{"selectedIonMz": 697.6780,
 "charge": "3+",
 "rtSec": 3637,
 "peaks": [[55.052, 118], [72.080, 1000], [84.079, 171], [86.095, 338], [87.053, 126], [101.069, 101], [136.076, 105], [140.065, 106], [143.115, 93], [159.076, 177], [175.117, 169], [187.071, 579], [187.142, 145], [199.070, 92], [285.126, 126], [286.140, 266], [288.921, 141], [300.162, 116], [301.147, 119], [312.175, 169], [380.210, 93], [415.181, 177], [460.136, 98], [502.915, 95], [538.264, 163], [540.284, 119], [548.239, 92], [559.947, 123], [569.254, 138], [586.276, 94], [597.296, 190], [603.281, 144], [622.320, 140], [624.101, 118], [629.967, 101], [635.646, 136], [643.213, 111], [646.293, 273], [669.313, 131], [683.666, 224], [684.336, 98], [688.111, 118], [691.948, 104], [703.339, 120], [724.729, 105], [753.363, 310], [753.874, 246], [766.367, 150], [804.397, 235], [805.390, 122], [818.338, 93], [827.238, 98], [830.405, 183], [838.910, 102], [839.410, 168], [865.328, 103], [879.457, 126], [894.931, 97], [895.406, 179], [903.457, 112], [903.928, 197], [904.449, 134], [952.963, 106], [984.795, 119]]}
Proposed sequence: DAVEK(carb)TISEGDVTYDLHR, good, 90%
Mods: carbamylation on K5; Chemical formula: C88H139N25O34; Theoretical neutral mass: 2089.9916 Da; Share of listed intensity explained: 55%; Source protein: Isocitrate dehydrogenase (NADP(+)) (icd, I3R7T1); Position in protein: 377-394; Species: Haloferax mediterranei; Order not fixed by the main ion series: D1-A2, T6-I7, S8-E9, G10-D11, D15-L16
Annotated peaks: 72.080 (imm(V)), 86.095 (imm(L/I)), 136.076 (imm(Y)), 159.076 (a2), 175.117 (y1), 187.071 (b2), 285.126 (b5-17(2+)), 286.140 (b3), 301.147 (int(EK(carb))), 312.175 (y2), 415.181 (b4), 538.264 (y9(2+)), 540.284 (y4), 569.254 (b5-17), 586.276 (b5), 635.646 (y16(3+)), 646.293 (y11(2+)), 669.313 (b6-18), 703.339 (y5), 753.363 (y13(2+)), 804.397 (y6), 830.405 (y14-17(2+)), 838.910 (y14(2+)), 839.410 (y14(2+)+i), 894.931 (y15-17(2+)), 903.457 (y7), 952.963 (y16(2+))

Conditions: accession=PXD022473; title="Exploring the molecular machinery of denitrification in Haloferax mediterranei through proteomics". Source species: Haloferax mediterranei ATCC 33500. Experimental condition: strain: R-4 (ATCC 33500); material: membrane fraction (detergent micelles); genotype: wild type; treatment: anaerobic with 50 mM nitrate (denitrifying); time: 6 days anaerobic incubation; medium: 20% salt water with 0.5% yeast extract; extract: Triton X-100 solubilised membrane proteins; method: reversed-phase peptide LC, positive ESI QTOF, Auto MS/MS. Digest: trypsin. The spectra were recorded with CID fragmentation.